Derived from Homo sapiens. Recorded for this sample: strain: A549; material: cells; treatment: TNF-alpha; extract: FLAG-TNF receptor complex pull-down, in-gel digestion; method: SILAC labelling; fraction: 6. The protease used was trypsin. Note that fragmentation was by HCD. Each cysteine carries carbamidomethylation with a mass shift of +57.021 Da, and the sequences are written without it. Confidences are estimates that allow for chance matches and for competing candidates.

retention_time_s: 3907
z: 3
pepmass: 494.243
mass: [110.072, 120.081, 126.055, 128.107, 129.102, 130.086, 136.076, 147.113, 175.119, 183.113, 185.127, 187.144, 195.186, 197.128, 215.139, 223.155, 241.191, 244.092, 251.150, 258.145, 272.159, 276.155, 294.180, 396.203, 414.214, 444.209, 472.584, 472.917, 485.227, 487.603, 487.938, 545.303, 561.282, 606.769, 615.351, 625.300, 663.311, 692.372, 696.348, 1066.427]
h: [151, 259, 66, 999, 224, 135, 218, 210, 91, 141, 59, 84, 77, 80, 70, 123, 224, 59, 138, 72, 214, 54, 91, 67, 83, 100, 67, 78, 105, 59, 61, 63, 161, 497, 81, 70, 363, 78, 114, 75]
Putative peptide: [+42.0106]-ILNEMRDQYEK
Confidence in the match: very strong
Modified residues: acetylation on the N-terminus
Molecular formula: C63H101N17O22S
Calculated monoisotopic mass: 1479.7028 Da
Backbone bonds with an ion: 5 of 10
Neutral mass: 1479.707 Da
Labelled peaks: 128.107 is a1 | 606.769 is y9^2+ | 663.311 is y10^2+ | 129.102 is y1-18 | 241.191 is a2 | 136.076 is immonium Y | 147.113 is y1 | 130.086 is y1-17 | 485.227 is y7^2+ | 258.145 is y2-18 | 625.300 is b5-18 | 244.092 is NE internal | 276.155 is y2